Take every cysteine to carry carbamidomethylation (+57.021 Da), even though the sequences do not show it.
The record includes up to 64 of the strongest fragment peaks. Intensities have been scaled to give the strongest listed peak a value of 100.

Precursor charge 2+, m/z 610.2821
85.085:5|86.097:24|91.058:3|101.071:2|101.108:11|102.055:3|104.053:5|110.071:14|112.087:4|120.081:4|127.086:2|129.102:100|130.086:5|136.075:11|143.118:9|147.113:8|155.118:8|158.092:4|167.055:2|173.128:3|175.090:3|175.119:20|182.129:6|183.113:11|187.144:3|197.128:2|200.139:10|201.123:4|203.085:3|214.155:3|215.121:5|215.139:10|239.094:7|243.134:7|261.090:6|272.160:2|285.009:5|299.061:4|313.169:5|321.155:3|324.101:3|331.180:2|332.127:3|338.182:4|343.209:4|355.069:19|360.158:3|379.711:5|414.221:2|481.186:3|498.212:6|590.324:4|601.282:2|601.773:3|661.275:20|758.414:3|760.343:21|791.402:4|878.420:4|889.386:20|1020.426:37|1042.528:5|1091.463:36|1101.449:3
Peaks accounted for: 175.119 is y1 +R; 338.182 is y2 +Y; 498.212 is y3 +C; 661.275 is y4 +Y; 760.343 is y5 +V; 889.386 is y6 +E; 1020.426 is y7 +M; 1091.463 is y8 +A; 200.139 is b2 +KA; 331.180 is b3 +M; 158.092 is y1-NH3; 321.155 is y2-NH3; 481.186 is y3-NH3; 182.129 is b2-H2O; 183.113 is b2-NH3; 313.169 is b3-H2O; 101.108 is a1; 601.282 is p-H2O++; 601.773 is p-NH3++; 175.090 is internal AM-CO; 203.085 is internal AM; 261.090 is internal ME; 324.101 is internal YC; 332.127 is internal AME; 360.158 is internal MEV; 102.055 is imm(E); 104.053 is imm(M); 112.087 is imm(R-NH3); 136.075 is imm(Y)
Top hit: KAMEVYCYR
Reliability: 99%
Other candidates: none found
Modifications: only the fixed ones
Calculated monoisotopic mass: 1218.5526 Da
Bonds covered: 8 of 8
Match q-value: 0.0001
Observed mass: 1218.550 Da

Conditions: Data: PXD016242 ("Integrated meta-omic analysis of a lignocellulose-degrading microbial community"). Experimental condition: organism: SEM1b microbial consortium (Ruminiclostridium thermocellum, Coprothermobacter proteolyticus, Methanothermobacter thermautotrophicus and others); material: cells from culture; medium: spruce cellulose medium; time: 13 h. Peptides were produced with trypsin as the protease. Setup: Q Exactive, HCD.